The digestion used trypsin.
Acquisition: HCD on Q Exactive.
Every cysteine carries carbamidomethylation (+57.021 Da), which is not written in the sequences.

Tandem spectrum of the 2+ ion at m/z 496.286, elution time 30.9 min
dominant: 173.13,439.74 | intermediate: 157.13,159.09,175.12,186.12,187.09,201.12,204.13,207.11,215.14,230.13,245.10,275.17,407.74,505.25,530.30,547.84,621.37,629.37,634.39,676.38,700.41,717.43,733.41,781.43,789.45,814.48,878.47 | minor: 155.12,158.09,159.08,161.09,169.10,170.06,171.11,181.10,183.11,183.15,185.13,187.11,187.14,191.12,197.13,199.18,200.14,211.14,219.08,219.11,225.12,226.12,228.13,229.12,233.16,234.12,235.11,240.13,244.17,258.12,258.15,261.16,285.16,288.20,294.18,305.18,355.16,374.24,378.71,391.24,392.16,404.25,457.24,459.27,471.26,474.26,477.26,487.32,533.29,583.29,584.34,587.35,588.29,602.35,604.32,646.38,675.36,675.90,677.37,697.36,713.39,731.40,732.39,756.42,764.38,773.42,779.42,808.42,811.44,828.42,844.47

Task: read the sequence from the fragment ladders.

The neutral mass of the precursor (m/z 496.286, 2+) is 990.557 Da.

y ions in order from the C-terminus, measured from water plus a proton (19.018):
y2 204.13: +185.11 = tentatively G + K, order unknown
y3 275.17: +71.04 = A
y4 374.24: +99.07 = V
y5 487.32: +113.08 = L/I
y6 634.39: +147.07 = F
y7 781.43: +147.04 = M(+15.99)
y8 878.47: +97.04 = P
What remains between the final y ion and the whole peptide (MH+)? 113.09 = L/I

Here is the b series, read from the N-terminus and starting from a proton (1.007):
b2 211.14: +210.13 = tentatively L/I + P, order unknown
b4 505.25: +294.11 = tentatively F + M(+15.99), or M + Y, order unknown

So far the sequence reads LPM[Oxidation]FLVA[185.11 Da], with masses in place of the unread parts. Read L as L or I.

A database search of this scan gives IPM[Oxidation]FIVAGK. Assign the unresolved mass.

185.11 = GK (calculated 185.116)
Calculated mass 990.557 Da; observed 990.557 Da.

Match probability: 99%
Matched peaks:
204.13	y2
275.17	y3
374.24	y4
487.32	y5
244.17	y5++
634.39	y6
781.43	y7
878.47	y8
439.74	y8++
211.14	b2
505.25	b4
186.12	y2-H2O
187.11	y2-NH3
258.15	y3-NH3
717.43	y7-CH4SO
814.48	y8-CH4SO
407.74	y8-CH4SO++
294.18	b3-CH4SO
183.15	a2
228.13	int. VAG
392.16	int. PM[Oxidation]F
604.32	int. PM[Oxidation]FIV